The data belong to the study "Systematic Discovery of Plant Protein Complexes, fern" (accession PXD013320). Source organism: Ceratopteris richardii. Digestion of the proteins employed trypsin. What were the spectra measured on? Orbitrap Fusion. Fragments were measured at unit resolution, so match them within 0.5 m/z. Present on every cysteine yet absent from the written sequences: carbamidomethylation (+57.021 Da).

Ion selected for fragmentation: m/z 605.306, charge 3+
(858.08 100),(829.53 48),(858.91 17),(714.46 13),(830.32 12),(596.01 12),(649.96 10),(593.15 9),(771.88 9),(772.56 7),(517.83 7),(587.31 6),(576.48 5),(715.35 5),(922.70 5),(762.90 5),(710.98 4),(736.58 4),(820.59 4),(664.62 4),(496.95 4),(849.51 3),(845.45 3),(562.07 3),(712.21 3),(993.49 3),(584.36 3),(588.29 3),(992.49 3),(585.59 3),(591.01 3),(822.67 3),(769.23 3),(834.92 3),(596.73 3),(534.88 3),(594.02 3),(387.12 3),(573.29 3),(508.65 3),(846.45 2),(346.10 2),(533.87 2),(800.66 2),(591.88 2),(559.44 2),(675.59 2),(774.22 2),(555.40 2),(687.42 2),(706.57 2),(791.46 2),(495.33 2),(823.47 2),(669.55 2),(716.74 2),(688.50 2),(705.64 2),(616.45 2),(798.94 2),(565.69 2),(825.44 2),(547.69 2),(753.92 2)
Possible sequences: {"VGDDEFGYMLADILKK": "99%"}
Theoretical neutral mass: 1812.8968 Da | Intensity explained: 49% | Bonds covered: 8 of 15 | Order not shown by the fragments: G7-M9, A11-K16
What each peak is:
858.08 → y15^2
829.53 → y14^2
714.46 → y12^2
649.96 → y11^2
771.88 → y13^2
576.48 → y10^2
387.12 → b4
800.66 → y7
687.42 → y6